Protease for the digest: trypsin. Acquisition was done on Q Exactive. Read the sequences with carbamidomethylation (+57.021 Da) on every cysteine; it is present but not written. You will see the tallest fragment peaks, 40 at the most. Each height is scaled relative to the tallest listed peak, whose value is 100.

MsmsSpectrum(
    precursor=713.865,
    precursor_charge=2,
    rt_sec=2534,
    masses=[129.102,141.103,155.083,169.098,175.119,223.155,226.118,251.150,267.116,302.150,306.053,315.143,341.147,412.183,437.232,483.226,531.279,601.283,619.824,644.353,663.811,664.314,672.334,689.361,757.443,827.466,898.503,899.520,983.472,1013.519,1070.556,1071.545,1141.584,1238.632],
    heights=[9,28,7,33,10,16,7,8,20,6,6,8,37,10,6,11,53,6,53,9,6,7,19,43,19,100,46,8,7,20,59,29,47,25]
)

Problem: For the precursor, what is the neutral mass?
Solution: Subtract 1.00728 from the m/z and multiply the result by 2: 1425.715 Da.

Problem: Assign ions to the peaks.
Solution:
y1 +R	175.119
y7	827.466
y8 +A	898.503
y9 +D	1013.519
y10 +G	1070.556
y11 +A	1141.584
y12 +P	1238.632
y12++	619.824
internal PA-CO	141.103
internal PA	169.098
internal PAG	226.118
internal PAGD	341.147
internal PAGDA	412.183

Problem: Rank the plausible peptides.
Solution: STPAGDAPEIEAIR
Confidence: 99%
Lower-ranked matches: none close